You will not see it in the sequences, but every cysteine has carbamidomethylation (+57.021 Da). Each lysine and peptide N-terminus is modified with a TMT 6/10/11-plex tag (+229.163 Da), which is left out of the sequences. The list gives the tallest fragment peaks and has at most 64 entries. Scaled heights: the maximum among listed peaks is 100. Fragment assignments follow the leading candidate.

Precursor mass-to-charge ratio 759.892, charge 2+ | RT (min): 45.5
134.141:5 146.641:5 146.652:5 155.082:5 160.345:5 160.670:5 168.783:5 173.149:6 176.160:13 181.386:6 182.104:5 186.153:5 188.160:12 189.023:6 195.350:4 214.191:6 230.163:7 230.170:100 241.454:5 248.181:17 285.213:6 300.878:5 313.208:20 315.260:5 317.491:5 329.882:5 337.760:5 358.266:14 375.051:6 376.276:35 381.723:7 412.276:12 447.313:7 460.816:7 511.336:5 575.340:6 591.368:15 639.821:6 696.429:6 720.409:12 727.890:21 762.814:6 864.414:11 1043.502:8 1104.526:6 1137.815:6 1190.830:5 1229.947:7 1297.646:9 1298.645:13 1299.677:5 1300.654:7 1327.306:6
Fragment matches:
- 376.276: y1
- 591.368: y3
- 720.409: y4
- 1043.502: y6
- 358.266: y1-H2O
- 412.276: b2-CH4SO
- 575.340: b3-CH4SO
- 864.414: b5-CH4SO
- 727.890: p-CH4SO^2
- 230.170: whole tag
Peptide matches:
- M[+15.9949]VYCESQK: very likely
Molecular formula: C59[13C]8H109N13[15N]2O20S2; Calculated mass: 1517.7624 Da; Intensity explained: 45%; Cleavages seen: 4 of 7; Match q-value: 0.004; Protein's organism: Mus musculus; Observed mass: 1517.769 Da

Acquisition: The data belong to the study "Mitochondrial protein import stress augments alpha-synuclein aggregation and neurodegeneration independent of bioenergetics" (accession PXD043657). Sample species: Mus musculus. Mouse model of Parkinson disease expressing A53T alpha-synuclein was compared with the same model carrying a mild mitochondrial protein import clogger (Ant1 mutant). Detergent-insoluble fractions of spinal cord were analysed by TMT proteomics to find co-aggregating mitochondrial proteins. Sample details: material: spinal cord, Triton X-100 insoluble fraction; extract: 0.5% Triton X-100 insoluble fraction. Peptides were generated by digestion with trypsin. The mass spectrometer used for acquisition was Orbitrap Fusion Lumos.